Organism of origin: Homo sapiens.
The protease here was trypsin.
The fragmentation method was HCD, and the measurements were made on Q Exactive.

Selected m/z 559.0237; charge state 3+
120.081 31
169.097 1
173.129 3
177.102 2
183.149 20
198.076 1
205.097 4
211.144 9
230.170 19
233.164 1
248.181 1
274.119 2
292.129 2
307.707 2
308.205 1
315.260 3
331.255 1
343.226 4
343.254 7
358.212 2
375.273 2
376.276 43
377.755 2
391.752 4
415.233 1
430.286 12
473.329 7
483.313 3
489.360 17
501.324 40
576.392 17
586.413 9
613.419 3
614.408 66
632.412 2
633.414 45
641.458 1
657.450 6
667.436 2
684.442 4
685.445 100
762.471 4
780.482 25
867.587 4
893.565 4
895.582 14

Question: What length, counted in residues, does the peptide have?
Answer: It contains 12 residues.

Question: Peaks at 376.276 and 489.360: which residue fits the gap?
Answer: Observed 113.084, residue mass 113.084, matched to leucine or isoleucine (L/I).

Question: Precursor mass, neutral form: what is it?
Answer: From (m/z − 1.00728) × 3 we get 1674.049 Da.

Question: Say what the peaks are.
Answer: 376.276 y1, 489.360 y2, 576.392 y3, 633.414 y4, 780.482 y5, 893.565 y6, 343.254 b1, 430.286 b2, 501.324 b3, 614.408 b4, 685.445 b5, 895.582 b7, 308.205 y4-H2O^2+, 762.471 y5-H2O, 483.313 b3-H2O, 667.436 b5-H2O, 315.260 a1, 473.329 a3, 586.413 a4, 657.450 a5, 867.587 a7, 169.097 AP internal, 177.102 FG-CO internal, 183.149 PL-CO internal, 205.097 FG internal, 211.144 PL internal, 274.119 FGS-H2O internal, 292.129 FGS internal, 358.212 PLF internal, 415.233 PLFG internal, 120.081 immonium F, 230.170 intact tag

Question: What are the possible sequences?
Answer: (tmt)-LSALAPLFGSLK(tmt) (prob. 99%)

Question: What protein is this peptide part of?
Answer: Probable ATP-dependent RNA helicase DDX60 (DDX60, Q8IY21), residues 223 to 234.

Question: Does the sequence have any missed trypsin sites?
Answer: No site was missed.